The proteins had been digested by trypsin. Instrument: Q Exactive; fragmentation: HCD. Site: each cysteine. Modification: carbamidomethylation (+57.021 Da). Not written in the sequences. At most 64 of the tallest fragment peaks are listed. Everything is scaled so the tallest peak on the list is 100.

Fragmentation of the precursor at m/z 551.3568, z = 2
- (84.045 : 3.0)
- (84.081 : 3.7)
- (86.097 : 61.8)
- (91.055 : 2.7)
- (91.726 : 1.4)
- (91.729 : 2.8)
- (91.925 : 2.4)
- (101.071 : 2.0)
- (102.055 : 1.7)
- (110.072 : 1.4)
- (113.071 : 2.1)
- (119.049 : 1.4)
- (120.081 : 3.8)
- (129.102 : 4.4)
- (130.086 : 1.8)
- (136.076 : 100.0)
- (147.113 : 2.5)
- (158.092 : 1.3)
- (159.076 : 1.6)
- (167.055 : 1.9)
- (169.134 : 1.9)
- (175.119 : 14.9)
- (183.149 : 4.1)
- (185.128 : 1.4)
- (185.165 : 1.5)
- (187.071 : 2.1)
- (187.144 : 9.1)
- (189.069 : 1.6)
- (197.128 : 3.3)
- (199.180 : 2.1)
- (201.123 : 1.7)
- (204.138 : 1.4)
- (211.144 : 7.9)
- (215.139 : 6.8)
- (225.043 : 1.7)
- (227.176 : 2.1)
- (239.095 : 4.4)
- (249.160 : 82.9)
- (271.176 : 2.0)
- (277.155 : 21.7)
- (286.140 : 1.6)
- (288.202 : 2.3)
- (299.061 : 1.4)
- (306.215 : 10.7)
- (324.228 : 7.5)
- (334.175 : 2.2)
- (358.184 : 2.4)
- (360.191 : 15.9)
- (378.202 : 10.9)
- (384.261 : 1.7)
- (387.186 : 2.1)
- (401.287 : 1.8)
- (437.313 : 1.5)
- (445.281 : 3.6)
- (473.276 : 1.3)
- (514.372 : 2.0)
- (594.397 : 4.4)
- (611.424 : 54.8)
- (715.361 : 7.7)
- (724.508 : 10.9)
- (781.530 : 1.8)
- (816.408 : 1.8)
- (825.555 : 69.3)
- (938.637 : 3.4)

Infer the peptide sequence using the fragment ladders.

The precursor's neutral mass is 1100.699 Da, given m/z 551.3568 and charge 2+.

The y-ion series, read from the C-terminus, with a start of 19.018 (water plus a proton):
y1 175.119: +156.101 = R
y2 288.202: +113.083 = L/I
y3 401.287: +113.085 = L/I
y4 514.372: +113.085 = L/I
y5 611.424: +97.052 = P
y6 724.508: +113.084 = L/I
y7 825.555: +101.047 = T
y8 938.637: +113.082 = L/I
Intact peptide (MH+) less the final y ion: 163.07 = Y

Reading the b ions from the N-terminus, with a proton (1.007) as the start:
b2 277.155: +276.148 = possibly L/I + Y
b3 378.202: +101.047 = T

This spectrum was matched to YITLPLLLR, which has a computed mass of 1100.696 Da. The ladders do not distinguish L from I.

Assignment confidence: very strong, 99%
Annotated peaks:
  86.097 immonium L/I
  136.076 immonium Y
  158.092 y1-NH3
  175.119 y1
  183.149 int(LP-CO)
  187.144 int(IT-CO)
  197.128 int(IT-H2O)
  199.180 int(LL-CO)
  211.144 int(LP)
  215.139 int(IT)
  227.176 int(LL)
  249.160 a2
  271.176 y2-NH3
  277.155 b2
  288.202 y2
  306.215 y5 2+
  324.228 int(LPL)
  360.191 b3-H2O
  378.202 b3
  384.261 y3-NH3
  401.287 y3
  437.313 int(LPLL)
  473.276 b4-H2O
  514.372 y4
  594.397 y5-NH3
  611.424 y5
  724.508 y6
  825.555 y7
  938.637 y8